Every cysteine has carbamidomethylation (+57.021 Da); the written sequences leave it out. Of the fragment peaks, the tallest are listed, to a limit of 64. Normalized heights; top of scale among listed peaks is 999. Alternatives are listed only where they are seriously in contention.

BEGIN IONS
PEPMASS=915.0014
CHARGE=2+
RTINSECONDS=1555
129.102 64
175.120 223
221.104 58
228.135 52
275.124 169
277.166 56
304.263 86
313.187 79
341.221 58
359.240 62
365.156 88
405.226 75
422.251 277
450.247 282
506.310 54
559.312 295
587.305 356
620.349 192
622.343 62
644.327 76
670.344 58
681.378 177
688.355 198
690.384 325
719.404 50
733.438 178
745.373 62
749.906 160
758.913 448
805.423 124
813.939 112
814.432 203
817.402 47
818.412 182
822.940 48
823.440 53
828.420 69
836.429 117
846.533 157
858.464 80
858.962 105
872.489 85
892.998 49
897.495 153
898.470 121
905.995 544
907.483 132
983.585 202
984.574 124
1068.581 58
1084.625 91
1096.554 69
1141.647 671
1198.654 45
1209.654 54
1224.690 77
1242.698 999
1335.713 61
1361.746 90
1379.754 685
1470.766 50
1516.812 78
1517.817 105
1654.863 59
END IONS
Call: LAQHHTGTHLLNFALR - secure
Formula: C82H129N27O21
Calculated monoisotopic mass: 1827.9856 Da
Precursor error: +1.4 ppm
Organism: Toxoplasma gondii
Order taken from the database: A14-L15
Ions assigned:
y1 175.12
internal LN 228.14
internal HH 275.12
b3 313.19
internal LLN 341.22
y3 359.24
a4 422.25
b4 450.25
y4 506.31
a5 559.31
b5 587.31
y5 620.35
b6-H2O 670.34
y12-H2O²⁺ 681.38
b6 688.36
y12²⁺ 690.38
y6 733.44
b7 745.37
y13-H2O²⁺ 749.91
y13²⁺ 758.91
y14-H2O²⁺ 813.94
y14-NH3²⁺ 814.43
y14²⁺ 822.94
y14²⁺ 13C 823.44
b8-H2O 828.42
y7 846.53
y15²⁺ 858.46
y15²⁺ 13C 858.96
parent-H2O²⁺ 906.00
y8 983.59
y9 1084.63
b10 1096.55
y10 1141.65
b11 1209.65
y11-H2O 1224.69
y11 1242.70
y12-H2O 1361.75
y12 1379.75
b13 1470.77
y13 1516.81
y13 13C 1517.82
b15 1654.86

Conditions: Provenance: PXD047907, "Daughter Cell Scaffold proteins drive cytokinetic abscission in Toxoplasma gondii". Sample organism: Toxoplasma gondii GT1. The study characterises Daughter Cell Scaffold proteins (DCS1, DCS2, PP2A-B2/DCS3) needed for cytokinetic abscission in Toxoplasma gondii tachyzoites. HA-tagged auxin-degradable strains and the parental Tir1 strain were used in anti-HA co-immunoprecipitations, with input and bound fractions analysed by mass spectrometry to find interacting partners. Sample details: material: tachyzoites. Protease: trypsin. Data acquired on Q Exactive.